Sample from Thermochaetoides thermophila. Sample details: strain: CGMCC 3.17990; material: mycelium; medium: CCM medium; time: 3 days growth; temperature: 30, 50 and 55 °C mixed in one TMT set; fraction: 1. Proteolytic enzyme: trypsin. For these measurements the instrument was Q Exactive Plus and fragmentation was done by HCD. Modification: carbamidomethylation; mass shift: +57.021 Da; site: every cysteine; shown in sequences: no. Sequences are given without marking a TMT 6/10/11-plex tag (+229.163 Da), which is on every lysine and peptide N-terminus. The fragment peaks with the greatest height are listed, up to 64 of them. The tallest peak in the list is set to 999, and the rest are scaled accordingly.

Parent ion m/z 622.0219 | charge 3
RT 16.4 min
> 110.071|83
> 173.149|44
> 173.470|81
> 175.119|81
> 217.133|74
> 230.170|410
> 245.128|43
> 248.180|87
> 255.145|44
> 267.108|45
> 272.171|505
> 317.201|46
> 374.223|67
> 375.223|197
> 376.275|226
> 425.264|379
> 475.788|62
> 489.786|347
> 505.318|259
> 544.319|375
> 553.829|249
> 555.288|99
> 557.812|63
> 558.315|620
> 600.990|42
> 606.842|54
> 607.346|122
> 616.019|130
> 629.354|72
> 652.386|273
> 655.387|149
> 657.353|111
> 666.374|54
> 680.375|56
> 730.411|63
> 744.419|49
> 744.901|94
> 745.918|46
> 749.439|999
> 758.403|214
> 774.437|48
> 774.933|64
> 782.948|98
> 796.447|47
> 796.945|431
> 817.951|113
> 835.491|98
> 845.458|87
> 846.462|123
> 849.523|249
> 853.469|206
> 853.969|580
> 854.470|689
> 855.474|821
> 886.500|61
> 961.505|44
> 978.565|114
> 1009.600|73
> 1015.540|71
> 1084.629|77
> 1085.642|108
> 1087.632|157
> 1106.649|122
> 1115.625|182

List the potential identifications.
* FKDEHPFEK | 99%

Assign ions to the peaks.
y1 376.275 | y2 505.318 | y3 652.386 | y4 749.439 | y4++ 375.223 | y5 886.500 | y6 1015.540 | y8++ 744.419 | b3 849.523 | b3++ 425.264 | b4 978.565 | b4++ 489.786 | b5 1115.625 | b5++ 558.315 | b6++ 606.842 | b7++ 680.375 | b8++ 744.901 | a5 1087.632 | parent-H2O+++ 616.019 | H immonium 110.071 | intact tag 230.170

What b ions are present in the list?
b3, b4, b5, b6, b7 and b8.

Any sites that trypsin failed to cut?
1 skipped, after K2.